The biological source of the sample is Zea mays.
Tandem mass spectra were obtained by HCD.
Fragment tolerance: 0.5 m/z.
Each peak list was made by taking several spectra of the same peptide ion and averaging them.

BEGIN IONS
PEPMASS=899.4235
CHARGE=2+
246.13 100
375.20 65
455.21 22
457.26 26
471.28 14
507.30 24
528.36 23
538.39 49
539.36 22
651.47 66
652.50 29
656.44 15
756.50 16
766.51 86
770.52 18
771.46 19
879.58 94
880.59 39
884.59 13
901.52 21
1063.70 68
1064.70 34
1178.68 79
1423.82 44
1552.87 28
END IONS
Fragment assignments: b(2) 246.13, y(7) 879.58, y(6) 766.51, y(10) 1178.68, y(9) 1063.70, y(5) 651.47, b(3) 375.20, y(4) 538.39, y(12) 1423.82, y(7) M+1 880.59, y(9) M+1 1064.70, y(5) M+1 652.50, y(13) 1552.87, y(4) M+1 539.36, b(8)-H2O 901.52, b(4)-H2O 471.28
Proposed sequence: NMENMDALLDLDYLK
Estimated probability: 0.99
Chemical formula: C77H124N18O27S2
Calculated mass: 1796.8325 Da
Share of listed intensity explained: 83%
Cleavages seen: 8 of 14
Residues the ladder does not order: N1-M2, N4-M5, A7-L8, D12-K15